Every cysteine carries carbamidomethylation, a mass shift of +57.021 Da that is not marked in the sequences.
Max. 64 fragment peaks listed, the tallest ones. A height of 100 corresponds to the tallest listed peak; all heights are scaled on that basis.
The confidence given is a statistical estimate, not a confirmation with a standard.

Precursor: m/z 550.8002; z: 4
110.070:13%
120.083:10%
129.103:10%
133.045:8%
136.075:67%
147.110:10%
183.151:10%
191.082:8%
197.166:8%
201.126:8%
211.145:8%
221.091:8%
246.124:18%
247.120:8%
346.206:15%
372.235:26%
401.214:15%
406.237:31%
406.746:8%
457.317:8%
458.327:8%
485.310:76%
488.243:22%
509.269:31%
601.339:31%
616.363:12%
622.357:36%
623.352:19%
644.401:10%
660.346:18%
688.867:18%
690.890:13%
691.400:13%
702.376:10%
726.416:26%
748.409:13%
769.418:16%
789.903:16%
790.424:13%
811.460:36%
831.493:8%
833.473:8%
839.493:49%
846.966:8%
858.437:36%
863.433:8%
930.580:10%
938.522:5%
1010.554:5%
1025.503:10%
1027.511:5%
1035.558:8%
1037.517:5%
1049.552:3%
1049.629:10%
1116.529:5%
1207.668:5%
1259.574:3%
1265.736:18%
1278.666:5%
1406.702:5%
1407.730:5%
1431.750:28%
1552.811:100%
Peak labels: 147.11 is y1, 346.21 is y3, 509.27 is y4, 622.36 is y5, 769.42 is y6, 1010.55 is y8, 1265.74 is y10, 690.89 is y11 2+, 748.41 is y12 2+, 1552.81 is y13, 858.44 is y14 2+, 485.31 is b5, 1431.75 is b13, 789.90 is b14 2+, 129.10 is y1-H2O, 221.09 is internal YG, 120.08 is imm(F), 136.08 is imm(Y)
Candidates:
1. KSGVIYGDDVRQLFLYAQK (prob. 0.99)
Formula: C101H158N26O29
Monoisotopic mass: 2199.1688 Da
Precursor error: +1.3 ppm
Backbone bonds with an ion: 11 of 18
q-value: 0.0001
Measured neutral mass: 2199.172 Da

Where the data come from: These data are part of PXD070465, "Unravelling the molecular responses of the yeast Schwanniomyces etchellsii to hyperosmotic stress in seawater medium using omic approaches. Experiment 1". Proteins were digested with trypsin. MS instrument: TripleTOF 6600+.